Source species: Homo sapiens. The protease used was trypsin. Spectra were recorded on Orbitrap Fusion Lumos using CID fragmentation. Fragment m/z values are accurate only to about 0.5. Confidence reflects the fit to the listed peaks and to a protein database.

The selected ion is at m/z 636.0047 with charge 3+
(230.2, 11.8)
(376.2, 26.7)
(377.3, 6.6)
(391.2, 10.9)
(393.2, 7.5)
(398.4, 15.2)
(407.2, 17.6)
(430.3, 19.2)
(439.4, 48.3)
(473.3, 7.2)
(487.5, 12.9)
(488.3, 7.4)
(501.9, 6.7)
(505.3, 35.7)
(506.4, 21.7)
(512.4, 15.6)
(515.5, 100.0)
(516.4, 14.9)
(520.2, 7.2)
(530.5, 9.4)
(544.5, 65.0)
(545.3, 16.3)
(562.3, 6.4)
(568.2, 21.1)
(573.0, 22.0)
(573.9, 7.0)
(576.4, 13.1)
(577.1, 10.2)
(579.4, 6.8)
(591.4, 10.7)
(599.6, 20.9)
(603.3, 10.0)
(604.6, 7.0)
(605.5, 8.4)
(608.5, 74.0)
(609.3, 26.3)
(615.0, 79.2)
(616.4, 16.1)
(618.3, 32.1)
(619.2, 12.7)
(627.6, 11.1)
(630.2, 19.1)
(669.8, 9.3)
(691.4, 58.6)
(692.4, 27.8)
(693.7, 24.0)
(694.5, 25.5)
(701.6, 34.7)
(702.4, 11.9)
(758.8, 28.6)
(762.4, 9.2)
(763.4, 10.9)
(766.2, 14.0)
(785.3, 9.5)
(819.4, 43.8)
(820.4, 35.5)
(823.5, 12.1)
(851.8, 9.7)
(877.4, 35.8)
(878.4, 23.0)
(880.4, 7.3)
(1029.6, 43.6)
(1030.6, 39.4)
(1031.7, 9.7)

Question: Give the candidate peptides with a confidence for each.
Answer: M(+15.99)GGEEK(+229.16)PIGAGEEK(+229.16)
Est. probability: 99%

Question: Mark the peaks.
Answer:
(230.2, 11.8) ?
(376.2, 26.7) y(1)
(377.3, 6.6) y(1) 13C
(391.2, 10.9) b(4)
(393.2, 7.5) ?
(398.4, 15.2) ?
(407.2, 17.6) ?
(430.3, 19.2) ?
(439.4, 48.3) b(6)^2+
(473.3, 7.2) ?
(487.5, 12.9) ?
(488.3, 7.4) ?
(501.9, 6.7) ?
(505.3, 35.7) y(2)
(506.4, 21.7) ?
(512.4, 15.6) ?
(515.5, 100.0) y(8)^2+
(516.4, 14.9) ?
(520.2, 7.2) b(5)
(530.5, 9.4) ?
(544.5, 65.0) b(8)^2+
(545.3, 16.3) ?
(562.3, 6.4) ?
(568.2, 21.1) ?
(573.0, 22.0) b(9)^2+
(573.9, 7.0) ?
(576.4, 13.1) ?
(577.1, 10.2) ?
(579.4, 6.8) ?
(591.4, 10.7) ?
(599.6, 20.9) ?
(603.3, 10.0) ?
(604.6, 7.0) ?
(605.5, 8.4) ?
(608.5, 74.0) b(10)^2+
(609.3, 26.3) ?
(615.0, 79.2) ?
(616.4, 16.1) ?
(618.3, 32.1) ?
(619.2, 12.7) ?
(627.6, 11.1) ?
(630.2, 19.1) prec-H2O^3+
(669.8, 9.3) ?
(691.4, 58.6) y(4)
(692.4, 27.8) y(4) 13C
(693.7, 24.0) ?
(694.5, 25.5) ?
(701.6, 34.7) b(12)^2+
(702.4, 11.9) ?
(758.8, 28.6) ?
(762.4, 9.2) y(5)
(763.4, 10.9) ?
(766.2, 14.0) ?
(785.3, 9.5) ?
(819.4, 43.8) y(6)
(820.4, 35.5) ?
(823.5, 12.1) y(11)^2+
(851.8, 9.7) y(12)^2+
(877.4, 35.8) b(6)
(878.4, 23.0) b(6) 13C
(880.4, 7.3) y(13)^2+
(1029.6, 43.6) y(8)
(1030.6, 39.4) ?
(1031.7, 9.7) ?

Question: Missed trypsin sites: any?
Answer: No site was missed.